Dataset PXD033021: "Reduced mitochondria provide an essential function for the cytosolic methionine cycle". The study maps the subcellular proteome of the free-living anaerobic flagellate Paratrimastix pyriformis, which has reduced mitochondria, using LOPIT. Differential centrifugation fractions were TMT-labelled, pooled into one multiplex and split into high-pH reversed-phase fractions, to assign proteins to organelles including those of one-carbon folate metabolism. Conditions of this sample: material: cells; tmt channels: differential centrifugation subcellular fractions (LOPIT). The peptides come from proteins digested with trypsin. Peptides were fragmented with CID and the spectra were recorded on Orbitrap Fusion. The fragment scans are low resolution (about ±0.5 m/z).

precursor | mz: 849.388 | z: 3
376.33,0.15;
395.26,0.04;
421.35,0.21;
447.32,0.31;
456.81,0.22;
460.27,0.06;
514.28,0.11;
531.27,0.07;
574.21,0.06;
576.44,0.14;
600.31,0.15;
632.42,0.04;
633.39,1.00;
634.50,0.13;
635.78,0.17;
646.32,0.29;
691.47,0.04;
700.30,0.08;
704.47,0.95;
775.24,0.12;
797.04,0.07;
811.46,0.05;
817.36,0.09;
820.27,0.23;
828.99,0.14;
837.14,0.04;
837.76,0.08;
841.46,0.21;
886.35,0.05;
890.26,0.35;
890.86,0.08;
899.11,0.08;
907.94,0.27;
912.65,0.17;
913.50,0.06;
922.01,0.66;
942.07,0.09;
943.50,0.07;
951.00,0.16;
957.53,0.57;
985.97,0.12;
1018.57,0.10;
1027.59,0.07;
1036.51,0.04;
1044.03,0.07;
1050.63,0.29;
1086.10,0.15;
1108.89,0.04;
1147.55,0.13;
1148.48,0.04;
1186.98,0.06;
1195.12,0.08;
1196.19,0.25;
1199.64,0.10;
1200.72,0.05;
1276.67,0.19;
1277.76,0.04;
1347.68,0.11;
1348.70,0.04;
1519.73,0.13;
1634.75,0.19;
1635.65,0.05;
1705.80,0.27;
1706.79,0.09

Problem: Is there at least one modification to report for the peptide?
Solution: Yes. Modification list: a TMT 6/10/11-plex tag on the N-terminus and a TMT 6/10/11-plex tag on K20.

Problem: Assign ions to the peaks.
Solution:
- y1, 376.33
- y6^2, 421.35
- y2, 447.32
- y7^2, 456.81
- b2, 460.27
- y8^2 or b3-NH3, 514.28
- b3, 531.27
- y3, 576.44
- y10^2, 600.31
- y4, 633.39
- y4 M+1, 634.50
- y11^2, 635.78
- b4, 646.32
- y12-H2O^2, 691.47
- y12^2, 700.30
- y5, 704.47
- b5, 775.24
- y14^2, 828.99
- y6, 841.46
- y15^2, 886.35
- b6, 890.26
- y7, 912.65
- y7 M+1, 913.50
- b15^2, 922.01
- y16-H2O^2, 942.07
- y16^2, 951.00
- b16^2, 957.53
- b17^2, 985.97
- b7, 1018.57
- y8, 1027.59
- y18^2, 1044.03
- b18^2, 1050.63
- b19^2, 1086.10
- y19^2, 1108.89
- b8, 1147.55
- b8 M+1, 1148.48
- y10, 1199.64
- y10 M+1, 1200.72
- b9, 1276.67
- b9 M+1, 1277.76
- b10, 1347.68
- b10 M+1, 1348.70
- b12, 1519.73
- b13, 1634.75
- b13 M+1, 1635.65
- b14, 1705.80
- b14 M+1, 1706.79

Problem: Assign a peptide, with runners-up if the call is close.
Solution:
1) (tmt)-TEADEDQEEAGDDAHAGEAK(tmt): 99%

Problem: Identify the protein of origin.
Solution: Methionine aminopeptidase 2 (PAPYR_4890, A0ABQ8UIP8), residues 81 to 100.

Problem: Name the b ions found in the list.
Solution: b2, b3, b4, b5, b6, b7, b8, b9, b10, b12, b13, b14, b15, b16, b17, b18 and b19.

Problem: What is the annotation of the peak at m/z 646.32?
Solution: The peak at m/z 646.32 is the ion b4, which here means the first 4 residues (TEAD), charge 1+.